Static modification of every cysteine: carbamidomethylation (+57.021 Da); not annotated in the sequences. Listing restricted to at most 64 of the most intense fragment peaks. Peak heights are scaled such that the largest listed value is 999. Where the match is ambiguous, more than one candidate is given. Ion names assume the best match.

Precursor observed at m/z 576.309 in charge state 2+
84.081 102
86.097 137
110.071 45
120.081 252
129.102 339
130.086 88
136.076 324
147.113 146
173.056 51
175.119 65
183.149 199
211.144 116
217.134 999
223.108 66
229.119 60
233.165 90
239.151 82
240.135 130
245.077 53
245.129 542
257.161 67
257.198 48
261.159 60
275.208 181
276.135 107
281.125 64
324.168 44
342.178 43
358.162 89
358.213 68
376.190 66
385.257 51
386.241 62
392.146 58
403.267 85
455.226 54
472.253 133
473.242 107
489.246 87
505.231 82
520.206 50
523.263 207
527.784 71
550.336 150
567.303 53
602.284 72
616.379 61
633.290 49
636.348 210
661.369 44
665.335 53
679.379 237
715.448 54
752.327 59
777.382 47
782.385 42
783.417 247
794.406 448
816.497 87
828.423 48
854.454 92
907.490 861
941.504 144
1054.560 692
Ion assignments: nothing assigned
Matches: no confident match
Observed mass: 1150.603 Da

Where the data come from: The sample was taken from Borreliella burgdorferi. Cultured spirochetes; membrane proteins enriched by surface biotinylation, total proteome fractionated by high pH reversed-phase chromatography; tryptic digests analysed by LC-MS/MS (Q Exactive and other instruments). Recorded for this sample: run type: fraction series; strain: B31-5A4; extract: total proteome, high pH reversed-phase fractionation; fraction: fraction 5.